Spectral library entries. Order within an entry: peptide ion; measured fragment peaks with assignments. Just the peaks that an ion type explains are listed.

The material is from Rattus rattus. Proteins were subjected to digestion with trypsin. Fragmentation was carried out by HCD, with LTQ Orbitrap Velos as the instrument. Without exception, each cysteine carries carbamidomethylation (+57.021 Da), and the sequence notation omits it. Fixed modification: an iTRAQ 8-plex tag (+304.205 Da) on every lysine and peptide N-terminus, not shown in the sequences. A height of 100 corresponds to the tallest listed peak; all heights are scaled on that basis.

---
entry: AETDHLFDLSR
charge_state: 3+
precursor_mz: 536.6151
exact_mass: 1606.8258
mass_to_charge: [102.055, 110.071, 112.087, 158.093, 173.128, 175.119, 201.124, 223.156, 225.098, 229.119, 233.165, 235.108, 244.141, 245.125, 251.151, 253.094, 261.160, 262.151, 263.103, 305.210, 316.150, 336.129, 348.254, 354.142, 357.225, 358.208, 375.236, 376.187, 376.246, 420.709, 429.715, 473.236, 477.295, 490.262, 505.289, 513.245, 578.348, 588.326, 606.337, 619.322, 620.304, 637.331, 703.354, 721.364, 750.415, 830.425, 840.422, 858.426, 887.471]
rel_int: [3, 100, 3, 9, 1, 23, 7, 6, 4, 2, 4, 3, 1, 13, 4, 5, 2, 4, 8, 3, 1, 1, 2, 3, 5, 4, 39, 10, 28, 2, 7, 3, 5, 9, 16, 2, 1, 4, 4, 2, 2, 25, 3, 42, 16, 1, 1, 2, 4]
ion: ["imm(E)", "imm(H)", "imm(R-17)", "y1-17", "internal-LS-28", "y1", "internal-LS", "internal-HL-28", "internal-DH-28", "internal-DL", "internal-LF-28", "internal-FD-28", "y2-18", "y2-17", "internal-HL", "internal-DH", "internal-LF", "y2", "internal-FD", "intact tag", "internal-DLS", "internal-TDH-18", "a1", "internal-TDH", "y3-18", "y3-17", "y3", "internal-LFD", "b1", "b5-18^2+", "b5^2+", "y4-17", "a2", "y4", "b2", "internal-DHLF", "a3", "b3-18", "b3", "y5-18", "y5-17", "y5", "b4-18", "b4", "y6", "a5", "b5-18", "b5", "y7"]
Estimated confidence: secure, 99%